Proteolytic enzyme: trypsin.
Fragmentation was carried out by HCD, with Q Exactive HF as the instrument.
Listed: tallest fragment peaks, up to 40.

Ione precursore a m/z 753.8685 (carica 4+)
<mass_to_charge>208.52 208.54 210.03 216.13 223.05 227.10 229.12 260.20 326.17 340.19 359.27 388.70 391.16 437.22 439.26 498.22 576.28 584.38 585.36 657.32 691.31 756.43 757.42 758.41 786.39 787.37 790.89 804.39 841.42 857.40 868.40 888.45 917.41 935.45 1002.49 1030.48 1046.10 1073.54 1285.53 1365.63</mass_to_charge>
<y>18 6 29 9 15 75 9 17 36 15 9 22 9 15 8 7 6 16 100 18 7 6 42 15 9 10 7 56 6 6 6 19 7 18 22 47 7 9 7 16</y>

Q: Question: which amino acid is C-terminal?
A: K = lysine.

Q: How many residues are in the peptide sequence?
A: It has 27 residues.

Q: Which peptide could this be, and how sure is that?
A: LDGKNEFPEISTTSKYEANMGDPEVLK
Reliability: 0.99
Not ruled out: n/a

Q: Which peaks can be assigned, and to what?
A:
216.13 → int SK
227.10 → int PE
229.12 → b2
260.20 → y2
326.17 → int PEV
340.19 → int PEI
359.27 → y3
391.16 → int NEF
439.26 → int PEVL
585.36 → y5
657.32 → b6
757.42 → y7
786.39 → b7-H2O
787.37 → b7-NH3
790.89 → y14^2
804.39 → b7
841.42 → y15^2
888.45 → y8
935.45 → y17^2
1002.49 → y9
1030.48 → b9
1073.54 → y10
1365.63 → y12

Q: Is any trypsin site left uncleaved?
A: 2, located after K4 and K15.

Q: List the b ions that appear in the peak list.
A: b2, b6, b7 and b9.